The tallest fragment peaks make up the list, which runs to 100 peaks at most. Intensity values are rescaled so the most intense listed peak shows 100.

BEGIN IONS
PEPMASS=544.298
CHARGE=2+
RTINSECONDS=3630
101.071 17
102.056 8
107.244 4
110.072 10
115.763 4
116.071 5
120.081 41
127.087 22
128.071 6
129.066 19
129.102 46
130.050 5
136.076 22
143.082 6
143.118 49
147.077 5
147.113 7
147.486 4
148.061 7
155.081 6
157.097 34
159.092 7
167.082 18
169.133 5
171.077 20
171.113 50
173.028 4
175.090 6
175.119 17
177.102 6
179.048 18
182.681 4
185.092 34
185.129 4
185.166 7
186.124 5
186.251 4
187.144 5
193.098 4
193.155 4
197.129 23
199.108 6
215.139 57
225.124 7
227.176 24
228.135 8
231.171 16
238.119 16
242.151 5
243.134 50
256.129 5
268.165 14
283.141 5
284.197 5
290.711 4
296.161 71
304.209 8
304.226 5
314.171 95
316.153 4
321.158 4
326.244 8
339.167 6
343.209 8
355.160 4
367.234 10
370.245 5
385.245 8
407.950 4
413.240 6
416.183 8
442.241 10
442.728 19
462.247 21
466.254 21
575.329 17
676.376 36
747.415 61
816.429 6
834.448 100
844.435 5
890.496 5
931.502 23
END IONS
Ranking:
* GVPSATITWR [99%]
Modifications: none
Bond coverage: 7 of 9
Protein match: Basement membrane-specific heparan sulfate proteoglycan core protein (HSPG2, P98160)
Measured neutral mass: 1086.581 Da
Specificity: one end was not made by the enzyme
Order not shown by the fragments: G1-V2, T8-W9
Ion assignments: 834.45: y7+; 747.42: y6+; 129.10: a2+; 676.38: y5+; 157.10: b2+; 931.50: y8+; 462.25: y3+; 466.25: y8++; 175.12: y1+; 575.33: y4+; 238.12: internal-PSA-H2O; 159.09: imm. W; 816.43: y7-H2O+; 256.13: internal-PSA

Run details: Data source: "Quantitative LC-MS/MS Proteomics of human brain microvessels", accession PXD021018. The sample under study is from Homo sapiens. Sample details: material: brain microvessels; extract: tryptic peptides (FASP). enzyme=trypsin. Acquisition: HCD on Q Exactive HF.